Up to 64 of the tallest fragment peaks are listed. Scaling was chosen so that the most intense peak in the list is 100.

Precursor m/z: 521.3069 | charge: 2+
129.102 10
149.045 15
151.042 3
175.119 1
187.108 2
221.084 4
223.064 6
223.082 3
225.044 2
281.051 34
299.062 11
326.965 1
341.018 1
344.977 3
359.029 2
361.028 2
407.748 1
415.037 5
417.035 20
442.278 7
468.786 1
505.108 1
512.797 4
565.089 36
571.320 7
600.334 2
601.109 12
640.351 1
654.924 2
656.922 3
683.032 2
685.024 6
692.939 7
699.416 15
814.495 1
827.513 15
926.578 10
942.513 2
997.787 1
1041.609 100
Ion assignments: y1+ (175.119), a2+ (187.108), y4+ (442.278), precursor-NH3++ (512.797), y5+ (571.320), b5+ (600.334), y6+ (699.416), y7+ (827.513), y8+ (926.578), precursor+ (1041.609)
Rank 1: DVKKEPLGR (very strong, 99%)
Modified residues: none; Chemical formula: C45H80N14O14; Monoisotopic mass: 1040.5978 Da; Mass error: +1.3 ppm; Share of listed intensity explained: 45%; Bond coverage: 6 of 8; Source protein: Transcription factor MafB (MAFB, Q9Y5Q3); Residues whose order the peaks leave open: P6-G8

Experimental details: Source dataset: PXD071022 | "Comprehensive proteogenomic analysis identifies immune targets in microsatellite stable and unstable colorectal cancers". Taxon: Homo sapiens. There was no protease digestion in this experiment. Measurements were performed with Orbitrap Ascend as the instrument.